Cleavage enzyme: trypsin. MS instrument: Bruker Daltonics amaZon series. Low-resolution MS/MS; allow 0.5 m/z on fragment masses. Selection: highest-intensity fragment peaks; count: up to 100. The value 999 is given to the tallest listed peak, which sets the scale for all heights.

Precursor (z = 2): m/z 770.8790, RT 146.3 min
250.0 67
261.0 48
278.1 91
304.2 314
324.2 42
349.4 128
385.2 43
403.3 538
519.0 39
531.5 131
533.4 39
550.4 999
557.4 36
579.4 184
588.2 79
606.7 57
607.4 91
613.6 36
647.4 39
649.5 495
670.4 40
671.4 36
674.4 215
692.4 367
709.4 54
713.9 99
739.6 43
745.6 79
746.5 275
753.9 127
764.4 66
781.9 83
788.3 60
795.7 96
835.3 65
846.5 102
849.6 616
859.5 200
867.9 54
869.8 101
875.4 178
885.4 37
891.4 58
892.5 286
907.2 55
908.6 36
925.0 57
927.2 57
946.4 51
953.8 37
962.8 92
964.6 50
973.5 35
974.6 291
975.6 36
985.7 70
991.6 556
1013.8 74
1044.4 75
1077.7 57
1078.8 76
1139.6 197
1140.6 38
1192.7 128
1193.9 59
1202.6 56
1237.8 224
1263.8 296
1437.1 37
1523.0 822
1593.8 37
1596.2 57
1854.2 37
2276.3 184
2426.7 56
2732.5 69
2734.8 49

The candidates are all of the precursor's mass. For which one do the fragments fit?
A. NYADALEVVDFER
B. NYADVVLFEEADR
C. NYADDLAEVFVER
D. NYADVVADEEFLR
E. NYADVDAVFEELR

C. Matched b and y fragment ions: 10 for A, 6 for B, 17 for C, 6 for D and 6 for E.

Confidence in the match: 99%
Marked peaks: 278.1 is b2; 304.2 is y2; 349.4 is b3; 385.2 is y3-H2O; 403.3 is y3; 533.4 is y4-NH3; 550.4 is y4; 579.4 is b5; 649.5 is y5; 674.4 is b6-H2O; 692.4 is b6; 713.9 is y12^2+; 745.6 is b7-H2O; 746.5 is b7-NH3; 849.6 is y7; 875.4 is b8-NH3; 892.5 is b8; 962.8 is y8; 973.5 is b9-H2O; 974.6 is b9-NH3; 975.6 is b9-NH3 M+1; 991.6 is b9; 1077.7 is y9; 1192.7 is y10; 1237.8 is b11; 1263.8 is y11